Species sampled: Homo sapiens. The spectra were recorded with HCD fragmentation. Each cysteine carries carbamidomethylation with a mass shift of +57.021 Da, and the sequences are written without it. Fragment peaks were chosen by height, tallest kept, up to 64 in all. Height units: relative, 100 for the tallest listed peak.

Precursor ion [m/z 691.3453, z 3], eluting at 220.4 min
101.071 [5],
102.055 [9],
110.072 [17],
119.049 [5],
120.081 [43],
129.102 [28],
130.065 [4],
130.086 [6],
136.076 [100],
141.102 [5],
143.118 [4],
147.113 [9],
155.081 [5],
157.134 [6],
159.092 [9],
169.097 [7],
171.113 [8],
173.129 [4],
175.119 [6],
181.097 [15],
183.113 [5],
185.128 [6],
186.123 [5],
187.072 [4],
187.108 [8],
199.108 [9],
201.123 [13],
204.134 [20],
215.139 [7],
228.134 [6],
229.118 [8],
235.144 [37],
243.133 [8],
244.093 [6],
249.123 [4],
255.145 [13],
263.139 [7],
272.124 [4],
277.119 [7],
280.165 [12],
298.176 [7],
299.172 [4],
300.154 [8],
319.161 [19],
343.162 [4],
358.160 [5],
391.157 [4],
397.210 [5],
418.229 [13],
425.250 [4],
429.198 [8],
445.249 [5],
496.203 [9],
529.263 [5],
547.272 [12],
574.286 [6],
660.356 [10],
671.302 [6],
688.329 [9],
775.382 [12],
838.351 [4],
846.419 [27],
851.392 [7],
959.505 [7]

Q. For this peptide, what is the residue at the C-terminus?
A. Lysine, written K.

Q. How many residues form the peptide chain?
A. 18 residues in total.

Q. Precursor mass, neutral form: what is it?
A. (m/z − 1.00728) × 3 = 2071.014 Da.

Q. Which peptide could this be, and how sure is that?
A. YVPTVFENYIADIEVDGK - almost certain

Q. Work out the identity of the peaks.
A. 102.06 = Imm-E, 120.08 = Imm-F, 129.10 = y1-H2O, 130.09 = y1-NH3, 136.08 = Imm-Y, 147.11 = y1, 157.13 = int IA-CO, 171.11 = int PT-CO, 173.13 = int TV-CO, 181.10 = int PT-H2O, 183.11 = int TV-H2O, 185.13 = int IA, 186.12 = y2-H2O, 187.07 = int AD, 187.11 = y2-NH3, 199.11 = int PT, 201.12 = int TV, 204.13 = y2, 215.14 = int IE-CO, 229.12 = int DI, 235.14 = a2, 243.13 = int IE, 244.09 = int EN, 249.12 = int FE-CO, 263.14 = b2, 272.12 = int VDG, 277.12 = int FE, 280.17 = int VPT-H2O, 298.18 = int VPT, 300.15 = int IAD, 319.16 = y3, 358.16 = int DIE, 418.23 = y4, 429.20 = int ADIE, 529.26 = y5-H2O, 547.27 = y5, 574.29 = int PTVFE, 660.36 = y6, 688.33 = int PTVFEN, 775.38 = y7, 846.42 = y8, 959.51 = y9

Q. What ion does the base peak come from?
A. m/z: 136.076 | Ion: Imm-Y | Description: the immonium ion of tyrosine